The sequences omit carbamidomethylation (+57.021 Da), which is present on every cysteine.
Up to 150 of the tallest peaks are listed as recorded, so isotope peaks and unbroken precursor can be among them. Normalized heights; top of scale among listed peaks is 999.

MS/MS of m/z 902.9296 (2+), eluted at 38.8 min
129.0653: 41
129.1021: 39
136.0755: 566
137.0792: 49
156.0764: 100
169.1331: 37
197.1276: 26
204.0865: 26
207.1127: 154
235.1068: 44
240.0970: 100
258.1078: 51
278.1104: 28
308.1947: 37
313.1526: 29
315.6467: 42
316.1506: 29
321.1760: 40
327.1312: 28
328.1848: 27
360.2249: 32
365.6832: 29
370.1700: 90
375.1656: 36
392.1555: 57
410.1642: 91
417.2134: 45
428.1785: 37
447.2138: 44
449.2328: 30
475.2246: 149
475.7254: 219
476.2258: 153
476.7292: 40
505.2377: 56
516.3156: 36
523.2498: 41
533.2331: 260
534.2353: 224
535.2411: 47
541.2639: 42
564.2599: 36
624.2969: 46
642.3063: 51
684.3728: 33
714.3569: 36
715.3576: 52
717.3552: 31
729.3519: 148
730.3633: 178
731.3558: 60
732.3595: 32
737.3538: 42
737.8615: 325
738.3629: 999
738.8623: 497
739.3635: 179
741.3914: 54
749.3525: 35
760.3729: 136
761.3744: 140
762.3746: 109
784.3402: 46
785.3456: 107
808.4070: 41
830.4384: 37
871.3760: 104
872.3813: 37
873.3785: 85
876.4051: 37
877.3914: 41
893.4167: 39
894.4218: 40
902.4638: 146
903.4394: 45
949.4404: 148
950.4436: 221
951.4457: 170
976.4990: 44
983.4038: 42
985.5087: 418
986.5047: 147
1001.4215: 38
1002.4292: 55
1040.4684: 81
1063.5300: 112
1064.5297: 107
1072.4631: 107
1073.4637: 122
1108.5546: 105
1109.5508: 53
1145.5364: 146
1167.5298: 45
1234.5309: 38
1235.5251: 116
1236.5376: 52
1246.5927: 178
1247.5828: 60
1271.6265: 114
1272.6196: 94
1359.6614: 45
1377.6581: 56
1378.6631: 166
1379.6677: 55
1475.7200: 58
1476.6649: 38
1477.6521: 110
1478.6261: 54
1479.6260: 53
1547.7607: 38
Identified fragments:
156.0764 → y1
684.3728 → y6
741.3914 → y7
985.5087 → y9
1145.5364 → y10
1246.5927 → y11
1359.6614 → y12
1547.7607 → y14
258.1078 → b2
564.2599 → y10-H2O^2
240.0970 → b2-H2O
327.1312 → b3-H2O
428.1785 → b4-H2O
541.2639 → b5-H2O
642.3063 → b6-H2O
894.4218 → parent-NH3^2
986.5047 → y9 isotope
Proposed peptide: EQSTLTCPFGSSIQIH
Estimated confidence: 99%
Other contenders: none
Calculated monoisotopic mass: 1803.8461 Da | Error: -0.8 ppm | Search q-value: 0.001 | Neutral mass: 1803.845 Da | Specificity: one end was not made by the enzyme | Stretches of unproven order: E1-Q2, S3-T4, P8-F9, S11-I15

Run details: Sample from Nezara viridula. Sample details: material: salivary glands; sex and stage: mature female; extract: soluble protein extract, trypsin digest. Digest: trypsin. The data come from Q Exactive Plus.